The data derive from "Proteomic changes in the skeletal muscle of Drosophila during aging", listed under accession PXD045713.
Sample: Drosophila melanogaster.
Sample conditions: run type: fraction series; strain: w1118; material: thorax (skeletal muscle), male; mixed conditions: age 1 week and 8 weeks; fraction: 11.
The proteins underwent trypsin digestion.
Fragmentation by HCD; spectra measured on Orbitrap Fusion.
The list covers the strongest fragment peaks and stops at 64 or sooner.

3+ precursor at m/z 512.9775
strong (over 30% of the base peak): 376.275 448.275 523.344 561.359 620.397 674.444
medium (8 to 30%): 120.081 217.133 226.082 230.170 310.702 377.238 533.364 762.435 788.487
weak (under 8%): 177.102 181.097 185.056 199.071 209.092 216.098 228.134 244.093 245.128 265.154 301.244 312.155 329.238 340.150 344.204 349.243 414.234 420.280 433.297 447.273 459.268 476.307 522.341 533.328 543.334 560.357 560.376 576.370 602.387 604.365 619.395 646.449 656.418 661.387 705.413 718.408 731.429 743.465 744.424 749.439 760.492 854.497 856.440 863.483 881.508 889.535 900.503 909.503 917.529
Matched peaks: 120.081 [F immonium], 216.098 [NE-CO internal], 217.133 [PF-CO internal], 226.082 [NE-H2O internal], 228.134 [IN internal], 230.170 [intact tag], 244.093 [NE internal], 245.128 [PF internal], 310.702 [y3²⁺], 349.243 [a1], 376.275 [y1], 377.238 [b1], 420.280 [a2], 448.275 [b2], 523.344 [y2], 533.364 [a3], 561.359 [b3], 602.387 [y3-H2O], 620.397 [y3], 646.449 [a4], 674.444 [b4], 731.429 [y4-H2O], 749.439 [y4], 760.492 [a5], 788.487 [b5], 863.483 [y5], 889.535 [a6], 900.503 [b6-NH3], 917.529 [b6]
Possible identities:
- [TMT6plex]-FAIINEPFK[TMT6plex] (confidence 99%)
PTMs: a TMT 6/10/11-plex tag on the N-terminus and a TMT 6/10/11-plex tag on K9; Theoretical neutral mass: 1535.9117 Da; Explained intensity: 86%; Bonds covered: 8 of 8; Measured neutral mass: 1535.911 Da; Residues the ladder does not order: none